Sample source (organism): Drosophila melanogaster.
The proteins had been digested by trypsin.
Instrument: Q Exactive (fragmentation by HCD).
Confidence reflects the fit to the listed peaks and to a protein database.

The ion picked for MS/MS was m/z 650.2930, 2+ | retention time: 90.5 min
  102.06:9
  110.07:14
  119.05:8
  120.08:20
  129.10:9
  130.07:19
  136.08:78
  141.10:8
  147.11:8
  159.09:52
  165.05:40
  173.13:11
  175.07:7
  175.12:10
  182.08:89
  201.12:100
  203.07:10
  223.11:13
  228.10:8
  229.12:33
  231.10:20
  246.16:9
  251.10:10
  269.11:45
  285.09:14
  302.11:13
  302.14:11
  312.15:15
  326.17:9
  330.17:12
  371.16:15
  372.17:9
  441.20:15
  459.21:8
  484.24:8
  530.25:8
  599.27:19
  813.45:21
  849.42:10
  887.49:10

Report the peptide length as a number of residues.
11 amino acid residues.

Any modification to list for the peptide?
No modification to report.

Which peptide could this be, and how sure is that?
  DITEASIWDSY: high

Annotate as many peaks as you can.
102.06 = imm E | 136.08 = imm Y | 159.09 = imm W | 175.07 = internal-DS-CO | 182.08 = y1+ | 201.12 = a2+ | 203.07 = internal-DS | 229.12 = b2+ | 231.10 = internal-TE | 251.10 = y2-H2O+ | 269.11 = y2+ | 302.11 = internal-WD | 302.14 = internal-TEA | 312.15 = b3-H2O+ | 330.17 = b3+ | 441.20 = b4-H2O+ | 459.21 = b4+ | 530.25 = b5+ | 599.27 = b6-H2O+